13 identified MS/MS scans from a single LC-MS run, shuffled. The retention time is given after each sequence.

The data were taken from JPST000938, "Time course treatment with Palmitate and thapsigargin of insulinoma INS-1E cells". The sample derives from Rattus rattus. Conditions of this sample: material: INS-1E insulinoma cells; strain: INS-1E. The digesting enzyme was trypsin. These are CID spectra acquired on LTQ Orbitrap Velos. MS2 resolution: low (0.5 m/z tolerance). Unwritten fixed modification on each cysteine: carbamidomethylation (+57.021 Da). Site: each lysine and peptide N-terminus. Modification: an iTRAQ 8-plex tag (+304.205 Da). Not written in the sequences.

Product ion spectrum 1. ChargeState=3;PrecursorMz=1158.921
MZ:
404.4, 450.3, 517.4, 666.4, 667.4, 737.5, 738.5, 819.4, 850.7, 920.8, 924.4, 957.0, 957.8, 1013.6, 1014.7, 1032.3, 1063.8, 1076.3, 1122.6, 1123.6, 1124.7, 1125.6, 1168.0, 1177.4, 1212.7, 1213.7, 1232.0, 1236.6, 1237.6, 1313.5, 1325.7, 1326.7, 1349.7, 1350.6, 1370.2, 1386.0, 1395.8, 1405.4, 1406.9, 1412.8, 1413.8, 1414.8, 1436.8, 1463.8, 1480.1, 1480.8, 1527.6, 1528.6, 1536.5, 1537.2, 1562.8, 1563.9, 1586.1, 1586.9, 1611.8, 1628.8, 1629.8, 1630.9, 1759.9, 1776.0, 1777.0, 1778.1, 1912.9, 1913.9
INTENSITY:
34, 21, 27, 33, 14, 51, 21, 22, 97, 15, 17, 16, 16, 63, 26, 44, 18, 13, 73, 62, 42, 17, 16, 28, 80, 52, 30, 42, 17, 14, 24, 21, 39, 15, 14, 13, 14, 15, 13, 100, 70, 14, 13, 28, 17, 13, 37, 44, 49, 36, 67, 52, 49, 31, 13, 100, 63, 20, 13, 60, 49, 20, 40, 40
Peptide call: VLSTNTSDNIGGVHFTDSLAQYLASEFQR - 0.99
Fragment annotation: b1 at 404.4; y3 at 450.3; b2 at 517.4; y5 at 666.4; y5 isotope at 667.4; y6 at 737.5; y6 isotope at 738.5; b5 at 819.4; b14++ at 850.7; y25+++ or b15++ at 924.4; y16++ at 957.0; y26+++ at 957.8; y8 at 1013.6; y8 isotope at 1014.7; b17++ at 1032.3; y19++ at 1063.8; b8 at 1122.6; b8 isotope at 1123.6; b20++ or y21-H2O++ at 1168.0; y21++ at 1177.4; y10 at 1212.7; y10 isotope at 1213.7; b21++ at 1232.0; b9 at 1236.6; b9 isotope at 1237.6; b22++ at 1313.5; y11 at 1325.7; y11 isotope at 1326.7; b10 at 1349.7; b10 isotope at 1350.6; b23++ at 1370.2; y25++ at 1386.0; y12-NH3 at 1395.8; b24++ at 1405.4; b11 at 1406.9; y12 at 1412.8; y12 isotope at 1413.8; b12 at 1463.8; y27++ at 1480.1; y13 at 1527.6; y28++ at 1536.5; b13 at 1562.8; b13 isotope at 1563.9; b27++ at 1586.9; y14 at 1628.8; y14 isotope at 1629.8; y15 at 1776.0; y15 isotope at 1777.0; y16 at 1912.9; y16 isotope at 1913.9
tR = 64.7 min

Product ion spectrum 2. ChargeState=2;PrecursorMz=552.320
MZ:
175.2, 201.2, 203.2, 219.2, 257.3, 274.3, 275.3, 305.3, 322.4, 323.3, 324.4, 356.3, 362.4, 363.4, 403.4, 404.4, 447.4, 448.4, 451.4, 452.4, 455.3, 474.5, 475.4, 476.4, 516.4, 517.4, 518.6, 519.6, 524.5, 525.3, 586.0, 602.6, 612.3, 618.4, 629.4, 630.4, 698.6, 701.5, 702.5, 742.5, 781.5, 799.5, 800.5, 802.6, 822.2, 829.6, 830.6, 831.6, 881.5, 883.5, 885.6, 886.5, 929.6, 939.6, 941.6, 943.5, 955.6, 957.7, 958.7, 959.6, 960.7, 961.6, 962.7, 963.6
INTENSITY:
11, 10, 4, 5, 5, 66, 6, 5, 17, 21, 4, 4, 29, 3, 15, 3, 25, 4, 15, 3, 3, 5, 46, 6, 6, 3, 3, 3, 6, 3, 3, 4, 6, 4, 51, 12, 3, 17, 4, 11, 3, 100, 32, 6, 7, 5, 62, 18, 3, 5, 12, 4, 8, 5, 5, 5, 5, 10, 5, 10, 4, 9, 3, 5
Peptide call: GLPEEVR - 0.90
Fragment annotation: y1 at 175.2; y2-NH3 at 257.3; y2 at 274.3; b1 at 362.4; b1 isotope at 363.4; y3 at 403.4; y3 isotope at 404.4; a2 at 447.4; b2 at 475.4; b2 isotope at 476.4; y5-NH3 at 612.3; y5 at 629.4; y5 isotope at 630.4; b4 at 701.5; b4 isotope at 702.5; y6 at 742.5; a5 at 802.6; b5 at 830.6; b5 isotope at 831.6; b6 at 929.6
tR = 29.5 min

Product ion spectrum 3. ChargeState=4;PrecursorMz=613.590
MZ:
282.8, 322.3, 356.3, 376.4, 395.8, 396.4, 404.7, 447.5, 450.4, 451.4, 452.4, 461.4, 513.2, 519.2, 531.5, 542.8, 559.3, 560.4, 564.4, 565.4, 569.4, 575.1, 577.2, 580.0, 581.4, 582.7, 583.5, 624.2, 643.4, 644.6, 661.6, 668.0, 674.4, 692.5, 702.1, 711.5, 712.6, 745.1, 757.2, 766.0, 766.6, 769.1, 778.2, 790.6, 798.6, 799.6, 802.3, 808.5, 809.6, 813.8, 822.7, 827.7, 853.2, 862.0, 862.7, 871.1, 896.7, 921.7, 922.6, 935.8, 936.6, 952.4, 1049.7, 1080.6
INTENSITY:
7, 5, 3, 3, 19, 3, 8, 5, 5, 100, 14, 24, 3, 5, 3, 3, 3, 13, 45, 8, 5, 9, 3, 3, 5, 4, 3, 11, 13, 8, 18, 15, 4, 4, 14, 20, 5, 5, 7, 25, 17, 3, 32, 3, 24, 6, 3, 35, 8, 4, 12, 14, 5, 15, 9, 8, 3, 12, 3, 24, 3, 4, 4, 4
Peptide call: AALTFLQDENM(+15.99)VSFIK - 0.99
Fragment annotation: y2++ at 282.8; y3++ at 356.3; b1 at 376.4; b2 at 447.5; y1 at 451.4; y1 isotope at 452.4; b6++ at 461.4; b3 at 560.4; y2 at 564.4; y2 isotope at 565.4; b4-H2O at 643.4; b4 at 661.6; y9++ at 702.1; y3 at 711.5; y3 isotope at 712.6; y10++ at 766.0; b11++ at 778.2; b5-H2O at 790.6; y4 at 798.6; y4 isotope at 799.6; b5 at 808.5; b5 isotope at 809.6; y11++ at 822.7; b12++ at 827.7; b13-H2O++ at 862.0; b13++ at 871.1; b6 at 921.7; b6 isotope at 922.6; b14-H2O++ at 935.8; b7 at 1049.7
tR = 59.0 min

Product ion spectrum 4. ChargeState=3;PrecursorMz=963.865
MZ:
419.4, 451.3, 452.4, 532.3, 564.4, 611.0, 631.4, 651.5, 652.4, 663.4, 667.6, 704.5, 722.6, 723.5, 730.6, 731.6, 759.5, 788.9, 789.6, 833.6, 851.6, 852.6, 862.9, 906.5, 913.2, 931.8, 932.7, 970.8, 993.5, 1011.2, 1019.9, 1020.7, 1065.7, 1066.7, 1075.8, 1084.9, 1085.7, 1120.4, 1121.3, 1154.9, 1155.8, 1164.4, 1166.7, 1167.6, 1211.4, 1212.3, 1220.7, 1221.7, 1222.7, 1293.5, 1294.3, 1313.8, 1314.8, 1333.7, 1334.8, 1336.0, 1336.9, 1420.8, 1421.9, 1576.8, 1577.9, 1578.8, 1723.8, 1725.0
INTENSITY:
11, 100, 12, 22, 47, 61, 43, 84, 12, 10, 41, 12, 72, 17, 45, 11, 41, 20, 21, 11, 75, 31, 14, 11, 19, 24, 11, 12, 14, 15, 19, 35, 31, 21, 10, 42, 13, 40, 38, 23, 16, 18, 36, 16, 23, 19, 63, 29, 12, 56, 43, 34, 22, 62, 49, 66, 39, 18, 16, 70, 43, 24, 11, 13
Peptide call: NLVQSM(+15.99)QVLSGVFTDVEASLK - 0.99
Fragment annotation: b1 at 419.4; y1 at 451.3; y1 isotope at 452.4; b2 at 532.3; y2 at 564.4; b3 at 631.4; y3 at 651.5; y3 isotope at 652.4; y4-H2O at 704.5; y4 at 722.6; y4 isotope at 723.5; b11-H2O++ at 730.6; b4 at 759.5; b12++ at 788.9; y5 at 851.6; y5 isotope at 852.6; b13++ at 862.9; b14++ at 913.2; b15++ at 970.8; b6 at 993.5; b16-H2O++ at 1011.2; b16++ at 1019.9; y7 at 1065.7; y7 isotope at 1066.7; b17-H2O++ at 1075.8; b17++ at 1084.9; b18++ at 1120.4; b19-H2O++ at 1154.9; y8 at 1166.7; y8 isotope at 1167.6; b20-H2O++ at 1211.4; b8 at 1220.7; b8 isotope at 1221.7; y9 at 1313.8; y9 isotope at 1314.8; b9 at 1333.7; b9 isotope at 1334.8; b10 at 1420.8; b10 isotope at 1421.9; b12 at 1576.8; b12 isotope at 1577.9; b13 at 1723.8; b13 isotope at 1725.0
tR = 66.6 min

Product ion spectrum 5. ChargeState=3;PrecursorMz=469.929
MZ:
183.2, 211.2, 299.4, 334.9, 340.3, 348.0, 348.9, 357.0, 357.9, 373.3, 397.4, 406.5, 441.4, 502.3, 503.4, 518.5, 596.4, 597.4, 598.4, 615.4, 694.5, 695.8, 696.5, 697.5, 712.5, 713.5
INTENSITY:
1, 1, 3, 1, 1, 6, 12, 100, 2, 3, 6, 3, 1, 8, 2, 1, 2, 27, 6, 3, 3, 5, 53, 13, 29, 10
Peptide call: YEVPLETPR - 0.99
Fragment annotation: y6-H2O++ at 348.0; b3++ at 348.9; y6++ at 357.0; y3 at 373.3; y7++ at 406.5; y4 at 502.3; y4 isotope at 503.4; b2 at 597.4; y5 at 615.4; y6-H2O at 694.5; b3 at 696.5; b3 isotope at 697.5; y6 at 712.5; y6 isotope at 713.5
tR = 42.6 min

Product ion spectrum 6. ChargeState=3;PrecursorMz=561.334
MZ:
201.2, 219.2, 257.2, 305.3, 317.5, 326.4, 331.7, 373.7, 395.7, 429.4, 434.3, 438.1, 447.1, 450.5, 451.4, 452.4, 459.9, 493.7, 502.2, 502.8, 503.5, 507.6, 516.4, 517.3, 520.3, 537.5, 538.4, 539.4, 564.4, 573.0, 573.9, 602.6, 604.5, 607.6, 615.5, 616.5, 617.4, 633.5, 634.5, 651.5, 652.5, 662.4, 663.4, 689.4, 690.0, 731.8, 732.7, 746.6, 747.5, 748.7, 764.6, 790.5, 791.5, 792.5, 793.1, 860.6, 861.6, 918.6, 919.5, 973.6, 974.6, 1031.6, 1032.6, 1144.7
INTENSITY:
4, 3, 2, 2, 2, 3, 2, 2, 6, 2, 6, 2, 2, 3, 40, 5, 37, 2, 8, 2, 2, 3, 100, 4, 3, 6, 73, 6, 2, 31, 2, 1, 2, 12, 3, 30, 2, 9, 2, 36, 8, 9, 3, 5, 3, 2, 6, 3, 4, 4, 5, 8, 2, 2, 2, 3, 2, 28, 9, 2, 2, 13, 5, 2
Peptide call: EEVQQLLSK - 0.99
Fragment annotation: y3++ at 326.4; b4++ at 395.7; y5++ at 447.1; y1 at 451.4; y1 isotope at 452.4; b5++ at 459.9; b6++ at 516.4; y2-H2O at 520.3; y2 at 538.4; y2 isotope at 539.4; b7++ at 573.0; b8-H2O++ at 607.6; b8++ at 616.5; y3-H2O at 633.5; y3 at 651.5; y3 isotope at 652.5; b3 at 662.4; b3 isotope at 663.4; y4-H2O at 746.6; y4-NH3 at 747.5; y4 at 764.6; b4 at 790.5; b4 isotope at 791.5; b5 at 918.6; b5 isotope at 919.5; b6 at 1031.6; b6 isotope at 1032.6; b7 at 1144.7
tR = 48.1 min

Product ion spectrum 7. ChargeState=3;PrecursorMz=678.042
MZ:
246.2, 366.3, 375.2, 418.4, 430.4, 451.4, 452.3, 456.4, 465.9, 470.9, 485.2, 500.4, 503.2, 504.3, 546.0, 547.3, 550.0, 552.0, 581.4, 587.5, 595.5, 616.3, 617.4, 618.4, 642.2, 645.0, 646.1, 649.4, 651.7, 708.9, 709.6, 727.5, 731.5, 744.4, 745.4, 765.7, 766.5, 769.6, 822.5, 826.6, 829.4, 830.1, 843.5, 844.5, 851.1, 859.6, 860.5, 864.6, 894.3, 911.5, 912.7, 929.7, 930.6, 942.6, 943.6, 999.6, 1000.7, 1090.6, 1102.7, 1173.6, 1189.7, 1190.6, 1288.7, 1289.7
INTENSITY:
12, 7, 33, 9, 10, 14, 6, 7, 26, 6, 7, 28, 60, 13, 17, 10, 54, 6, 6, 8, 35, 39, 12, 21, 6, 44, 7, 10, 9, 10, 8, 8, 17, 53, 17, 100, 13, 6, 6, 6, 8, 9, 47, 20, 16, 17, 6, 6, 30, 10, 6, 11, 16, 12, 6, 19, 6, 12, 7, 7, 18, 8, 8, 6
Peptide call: LEALQACVVQLQEAR - 0.99
Fragment annotation: y2 at 246.2; b4++ at 366.3; y3 at 375.2; b1 at 418.4; b6++ at 465.9; y4 at 503.2; y4 isotope at 504.3; b7++ at 546.0; b2 at 547.3; y9++ at 552.0; y10++ at 587.5; b8++ at 595.5; y5 at 616.3; y5 isotope at 617.4; b3 at 618.4; b9++ at 645.0; y11++ at 651.7; b10++ at 708.9; y6-NH3 at 727.5; b4 at 731.5; y6 at 744.4; y6 isotope at 745.4; b11++ at 765.7; y7-NH3 at 826.6; y7 at 843.5; y7 isotope at 844.5; b5 at 859.6; b5 isotope at 860.5; b13++ at 894.3; b14++ at 929.7; b6 at 930.6; y8 at 942.6; y8 isotope at 943.6; b7 at 1090.6; y9 at 1102.7; y10 at 1173.6; b8 at 1189.7; b8 isotope at 1190.6; b9 at 1288.7; b9 isotope at 1289.7
tR = 62.5 min

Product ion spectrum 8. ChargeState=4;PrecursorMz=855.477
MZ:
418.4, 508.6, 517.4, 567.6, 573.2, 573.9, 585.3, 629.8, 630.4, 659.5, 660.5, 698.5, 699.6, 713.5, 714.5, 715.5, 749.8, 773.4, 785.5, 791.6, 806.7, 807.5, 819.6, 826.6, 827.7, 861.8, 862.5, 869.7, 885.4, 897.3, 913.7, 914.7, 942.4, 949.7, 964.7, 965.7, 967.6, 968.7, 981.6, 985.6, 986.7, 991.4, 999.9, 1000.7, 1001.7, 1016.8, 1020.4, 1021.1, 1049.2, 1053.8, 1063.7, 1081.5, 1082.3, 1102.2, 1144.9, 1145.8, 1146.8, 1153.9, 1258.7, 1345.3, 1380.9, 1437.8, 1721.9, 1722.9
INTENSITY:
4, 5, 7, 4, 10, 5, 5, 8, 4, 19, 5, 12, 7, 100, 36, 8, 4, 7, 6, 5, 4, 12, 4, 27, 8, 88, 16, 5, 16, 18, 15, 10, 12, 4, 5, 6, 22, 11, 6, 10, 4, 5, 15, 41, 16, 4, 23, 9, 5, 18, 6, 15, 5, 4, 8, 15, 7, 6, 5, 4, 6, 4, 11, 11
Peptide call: LVAAPLFELYDNAPGYGPIISSLPQLLSR - 0.99
Fragment annotation: b1 at 418.4; b2 at 517.4; b4 at 659.5; b4 isotope at 660.5; y6 at 713.5; y6 isotope at 714.5; y7 at 826.6; y7 isotope at 827.7; b13++ at 861.8; b6 at 869.7; y17++ at 885.4; y8 at 913.7; y8 isotope at 914.7; y18++ at 942.4; y19++ at 999.9; y9 at 1000.7; y9 isotope at 1001.7; b7 at 1016.8; b16++ at 1020.4; y20++ at 1081.5; b19-H2O++ at 1144.9; b8 at 1145.8; b8 isotope at 1146.8; b19++ at 1153.9; b9 at 1258.7; b13 at 1721.9; b13 isotope at 1722.9
tR = 75.5 min

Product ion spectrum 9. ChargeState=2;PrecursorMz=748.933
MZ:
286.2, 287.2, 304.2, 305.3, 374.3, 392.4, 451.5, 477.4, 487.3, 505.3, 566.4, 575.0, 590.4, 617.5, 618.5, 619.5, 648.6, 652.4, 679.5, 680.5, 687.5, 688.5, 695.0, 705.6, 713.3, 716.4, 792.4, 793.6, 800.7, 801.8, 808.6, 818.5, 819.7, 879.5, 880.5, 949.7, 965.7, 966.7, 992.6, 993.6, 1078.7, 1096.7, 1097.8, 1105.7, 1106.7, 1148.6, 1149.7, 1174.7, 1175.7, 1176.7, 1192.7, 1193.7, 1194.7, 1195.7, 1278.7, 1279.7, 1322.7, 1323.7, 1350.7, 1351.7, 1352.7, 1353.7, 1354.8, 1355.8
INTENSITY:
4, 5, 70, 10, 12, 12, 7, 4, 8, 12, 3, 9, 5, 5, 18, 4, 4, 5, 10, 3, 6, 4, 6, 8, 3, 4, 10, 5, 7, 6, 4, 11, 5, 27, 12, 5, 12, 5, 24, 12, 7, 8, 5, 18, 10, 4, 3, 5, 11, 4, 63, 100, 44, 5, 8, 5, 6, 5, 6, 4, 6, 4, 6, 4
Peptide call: SLLSLFLDER - 0.99
Fragment annotation: y2-H2O at 286.2; y2-NH3 at 287.2; y2 at 304.2; b1 at 392.4; a2 at 477.4; b2-H2O at 487.3; b2 at 505.3; a3 at 590.4; b3 at 618.5; b3 isotope at 619.5; y5 at 679.5; y5 isotope at 680.5; b4-H2O at 687.5; b4 at 705.6; y6 at 792.4; b5 at 818.5; y7 at 879.5; y7 isotope at 880.5; b6 at 965.7; b6 isotope at 966.7; y8 at 992.6; y8 isotope at 993.6; b7 at 1078.7; y9 at 1105.7; y9 isotope at 1106.7; b8-H2O at 1175.7; b8-H2O isotope at 1176.7; b8 at 1193.7; b8 isotope at 1194.7; b9 at 1322.7; b9 isotope at 1323.7
tR = 64.4 min

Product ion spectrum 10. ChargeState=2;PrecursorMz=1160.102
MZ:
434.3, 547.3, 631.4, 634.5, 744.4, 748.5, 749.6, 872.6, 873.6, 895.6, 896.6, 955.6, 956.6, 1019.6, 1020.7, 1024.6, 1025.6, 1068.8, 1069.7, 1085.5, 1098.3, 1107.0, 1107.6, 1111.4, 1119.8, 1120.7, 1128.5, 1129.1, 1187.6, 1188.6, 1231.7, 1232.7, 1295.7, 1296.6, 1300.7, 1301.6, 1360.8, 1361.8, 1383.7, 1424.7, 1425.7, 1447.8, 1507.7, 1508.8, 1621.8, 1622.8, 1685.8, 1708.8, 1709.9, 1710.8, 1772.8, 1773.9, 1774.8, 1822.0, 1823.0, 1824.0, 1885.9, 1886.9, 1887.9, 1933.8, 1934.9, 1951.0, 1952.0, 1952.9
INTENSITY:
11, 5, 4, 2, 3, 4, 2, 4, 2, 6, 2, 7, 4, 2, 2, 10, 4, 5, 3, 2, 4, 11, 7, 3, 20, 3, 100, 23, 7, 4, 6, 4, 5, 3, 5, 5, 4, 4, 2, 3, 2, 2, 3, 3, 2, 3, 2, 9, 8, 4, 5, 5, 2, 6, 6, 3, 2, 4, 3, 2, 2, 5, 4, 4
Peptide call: EISNFEYLM(+15.99)QLNTIAGR - 0.99
Fragment annotation: b1 at 434.3; b2 at 547.3; y6 at 631.4; b3 at 634.5; y7 at 744.4; b4 at 748.5; b4 isotope at 749.6; y8 at 872.6; y8 isotope at 873.6; b5 at 895.6; b5 isotope at 896.6; y9 at 1019.6; b6 at 1024.6; b6 isotope at 1025.6; b7 at 1187.6; b7 isotope at 1188.6; y11 at 1295.7; y11 isotope at 1296.6; b8 at 1300.7; b8 isotope at 1301.6; y12 at 1424.7; y12 isotope at 1425.7; b9 at 1447.8; y14 at 1685.8; y15 at 1772.8; y15 isotope at 1773.9; b13-NH3 at 1886.9; b13-NH3 isotope at 1887.9
tR = 58.1 min

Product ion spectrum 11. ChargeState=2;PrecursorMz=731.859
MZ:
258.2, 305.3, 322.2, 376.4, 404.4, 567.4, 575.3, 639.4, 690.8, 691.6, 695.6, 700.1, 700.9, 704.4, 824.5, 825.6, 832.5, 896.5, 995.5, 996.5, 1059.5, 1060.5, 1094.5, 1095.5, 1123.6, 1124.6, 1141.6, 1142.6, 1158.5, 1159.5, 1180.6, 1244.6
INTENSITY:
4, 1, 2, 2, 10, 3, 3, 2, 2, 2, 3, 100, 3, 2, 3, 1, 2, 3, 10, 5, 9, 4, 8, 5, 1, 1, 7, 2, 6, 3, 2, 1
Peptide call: VYQETSEM(+15.99)R - 0.99
Fragment annotation: y2 at 322.2; a1 at 376.4; b1 at 404.4; b2 at 567.4; y5 at 639.4; b3 at 695.6; b4 at 824.5; b4 isotope at 825.6; y7 at 896.5; b6-NH3 at 995.5; b6-NH3 isotope at 996.5; y8 at 1059.5; y8 isotope at 1060.5; b7-H2O at 1123.6; b7 at 1141.6; b7 isotope at 1142.6
tR = 17.4 min

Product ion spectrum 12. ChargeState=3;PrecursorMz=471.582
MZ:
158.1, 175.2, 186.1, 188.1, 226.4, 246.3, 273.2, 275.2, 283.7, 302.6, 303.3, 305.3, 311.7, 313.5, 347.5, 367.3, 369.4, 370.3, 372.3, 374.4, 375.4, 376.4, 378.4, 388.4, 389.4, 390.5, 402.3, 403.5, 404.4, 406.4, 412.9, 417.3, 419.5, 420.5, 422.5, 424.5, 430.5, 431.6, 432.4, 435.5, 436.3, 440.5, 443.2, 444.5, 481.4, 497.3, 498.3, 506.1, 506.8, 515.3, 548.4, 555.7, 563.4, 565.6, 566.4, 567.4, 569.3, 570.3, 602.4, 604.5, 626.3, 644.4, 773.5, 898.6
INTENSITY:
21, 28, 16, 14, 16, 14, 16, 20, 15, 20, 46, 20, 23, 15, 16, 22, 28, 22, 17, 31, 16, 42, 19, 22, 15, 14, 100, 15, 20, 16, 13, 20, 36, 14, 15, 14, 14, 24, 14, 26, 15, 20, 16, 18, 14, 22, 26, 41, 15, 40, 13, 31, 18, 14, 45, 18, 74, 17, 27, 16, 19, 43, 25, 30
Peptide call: M(+15.99)STEEIVQR - 0.99
Fragment annotation: y1-NH3 at 158.1; y1 at 175.2; y2 at 303.3; b4-H2O++ at 376.4; y3 at 402.3; y3 isotope at 403.5; y8++ at 481.4; b6++ at 506.1; y4 at 515.3; b7++ at 555.7; y5 at 644.4; y6 at 773.5; b5 at 898.6
tR = 21.7 min

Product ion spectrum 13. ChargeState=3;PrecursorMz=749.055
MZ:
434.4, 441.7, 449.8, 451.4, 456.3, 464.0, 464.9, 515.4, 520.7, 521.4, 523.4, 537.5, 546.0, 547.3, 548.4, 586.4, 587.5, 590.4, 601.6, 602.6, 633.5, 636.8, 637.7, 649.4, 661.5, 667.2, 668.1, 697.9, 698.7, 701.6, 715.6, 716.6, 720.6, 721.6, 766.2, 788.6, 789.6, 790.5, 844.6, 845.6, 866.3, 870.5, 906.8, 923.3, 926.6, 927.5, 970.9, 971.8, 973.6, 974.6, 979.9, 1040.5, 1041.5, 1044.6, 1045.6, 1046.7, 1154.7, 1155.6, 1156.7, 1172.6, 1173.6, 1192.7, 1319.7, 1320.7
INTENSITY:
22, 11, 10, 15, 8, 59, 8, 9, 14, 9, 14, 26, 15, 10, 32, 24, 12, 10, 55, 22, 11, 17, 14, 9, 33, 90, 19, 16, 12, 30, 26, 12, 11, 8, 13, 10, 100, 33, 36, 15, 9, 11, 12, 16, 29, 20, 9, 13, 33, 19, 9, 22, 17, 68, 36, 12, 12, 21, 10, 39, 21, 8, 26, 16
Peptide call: ENIQHFQAEEEANLLR - 0.99
Fragment annotation: b1 at 434.4; b5++ at 464.0; y4 at 515.4; b6++ at 537.5; b2 at 548.4; y5 at 586.4; y5 isotope at 587.5; b7++ at 601.6; a3 at 633.5; b3 at 661.5; b9++ at 701.6; y6 at 715.6; y6 isotope at 716.6; b10++ at 766.2; b4 at 789.6; b4 isotope at 790.5; y7 at 844.6; y7 isotope at 845.6; b12++ at 866.3; y15++ at 906.8; b13++ at 923.3; b5 at 926.6; b5 isotope at 927.5; y8 at 973.6; y8 isotope at 974.6; b14++ at 979.9; y9 at 1044.6; y9 isotope at 1045.6; y10-NH3 at 1155.6; y10-NH3 isotope at 1156.7; y10 at 1172.6; y10 isotope at 1173.6; y11 at 1319.7; y11 isotope at 1320.7
tR = 47.5 min